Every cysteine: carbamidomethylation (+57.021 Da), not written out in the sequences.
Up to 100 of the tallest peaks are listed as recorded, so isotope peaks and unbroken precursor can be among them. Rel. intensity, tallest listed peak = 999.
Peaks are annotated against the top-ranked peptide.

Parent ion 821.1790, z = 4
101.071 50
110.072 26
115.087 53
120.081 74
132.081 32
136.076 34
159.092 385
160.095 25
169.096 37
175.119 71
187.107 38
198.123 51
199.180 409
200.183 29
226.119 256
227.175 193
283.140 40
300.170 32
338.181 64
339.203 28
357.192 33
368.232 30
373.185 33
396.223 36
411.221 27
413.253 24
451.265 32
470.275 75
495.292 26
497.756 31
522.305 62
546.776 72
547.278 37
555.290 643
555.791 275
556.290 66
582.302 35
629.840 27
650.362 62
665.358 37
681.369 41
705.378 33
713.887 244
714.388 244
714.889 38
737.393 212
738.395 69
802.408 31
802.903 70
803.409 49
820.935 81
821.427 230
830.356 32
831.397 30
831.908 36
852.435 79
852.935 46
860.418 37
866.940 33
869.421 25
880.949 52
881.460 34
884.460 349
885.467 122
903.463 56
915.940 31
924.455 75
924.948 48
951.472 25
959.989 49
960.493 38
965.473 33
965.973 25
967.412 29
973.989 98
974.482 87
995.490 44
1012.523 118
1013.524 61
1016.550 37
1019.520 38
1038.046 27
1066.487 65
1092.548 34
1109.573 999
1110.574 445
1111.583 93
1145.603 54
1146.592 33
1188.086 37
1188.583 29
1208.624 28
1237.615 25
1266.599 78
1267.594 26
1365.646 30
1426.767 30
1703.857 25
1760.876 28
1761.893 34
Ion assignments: 101.071: imm. Q, 110.072: imm. H, 120.081: imm. F, 136.076: imm. Y, 159.092: imm. W, 160.095: imm. W isotope, 175.119: y1, 198.123: int(PQ-CO), 199.180: a2, 200.183: a2 isotope, 226.119: int(PQ), 227.175: b2, 283.140: int(GPQ), 300.170: int(LW), 338.181: y2, 339.203: int(PQL), 357.192: int(LWG), 373.185: int(PQF), 396.223: int(GPQL), 413.253: b3, 451.265: y3, 470.275: b4, 497.756: y8-H2O 2+, 522.305: y4, 546.776: y9-NH3 2+, 547.278: y9-NH3 2+ isotope, 555.290: y9 2+, 555.791: y9 2+ isotope, 556.290: y9 2+ 2nd isotope, 650.362: y5, 737.393: y6, 738.395: y6 isotope, 884.460: y7, 885.467: y7 isotope, 995.490: y8-NH3, 1012.523: y8, 1013.524: y8 isotope, 1092.548: y9-NH3, 1109.573: y9, 1110.574: y9 isotope, 1111.583: y9 2nd isotope, 1188.086: y20 2+, 1188.583: y20 2+ isotope, 1208.624: y10, 1237.615: y21 2+
Candidate sequences:
* ILWGPQLVTVHVKDEN[+0.9840]DQVPQFSQAIYR [70%]
* ILWGPQLVTVHVKDENDQ[+0.9840]VPQFSQAIYR [25%]
Same sequence; the site is what is uncertain.
Protein: Cadherin-16 (Cdh16, O88338)
Protein positions: 107-134

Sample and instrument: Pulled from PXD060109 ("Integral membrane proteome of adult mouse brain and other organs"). The material is from Mus musculus. Experimental condition: genotype: wild type; material: kidney; extract: integral membrane fraction (carbonate-extracted); time: adult. Cleavage enzyme: trypsin.